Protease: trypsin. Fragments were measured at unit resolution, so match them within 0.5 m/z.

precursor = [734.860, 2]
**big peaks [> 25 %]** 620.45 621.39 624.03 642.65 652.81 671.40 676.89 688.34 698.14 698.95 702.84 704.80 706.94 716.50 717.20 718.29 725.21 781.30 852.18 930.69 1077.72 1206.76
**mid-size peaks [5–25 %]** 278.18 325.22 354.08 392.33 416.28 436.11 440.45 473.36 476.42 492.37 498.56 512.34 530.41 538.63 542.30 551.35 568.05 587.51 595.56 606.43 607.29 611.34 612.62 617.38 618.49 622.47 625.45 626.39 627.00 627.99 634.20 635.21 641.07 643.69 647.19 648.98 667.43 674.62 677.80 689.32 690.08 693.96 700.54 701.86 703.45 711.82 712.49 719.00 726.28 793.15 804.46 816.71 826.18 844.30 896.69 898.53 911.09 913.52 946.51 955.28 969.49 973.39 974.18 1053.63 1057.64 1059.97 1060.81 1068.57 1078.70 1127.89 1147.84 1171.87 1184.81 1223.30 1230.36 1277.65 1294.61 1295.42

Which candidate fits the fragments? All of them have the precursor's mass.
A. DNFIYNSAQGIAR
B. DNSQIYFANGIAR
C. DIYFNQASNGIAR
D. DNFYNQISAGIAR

Candidate C, DIYFNQASNGIAR. Matched b and y ions by option: 9 for A, 9 for B, 16 for C and 6 for D.

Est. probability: 99%
Annotation:
ion	m/z
b3	392.33
y4	416.28
y5-H2O	512.34
y5	530.41
y6	617.38
a5	625.45
y7	688.34
y7 13C	689.32
b6	781.30
b7	852.18
b9	1053.63
y10	1077.72
y10 13C	1078.70
b12	1294.61
b12 13C	1295.42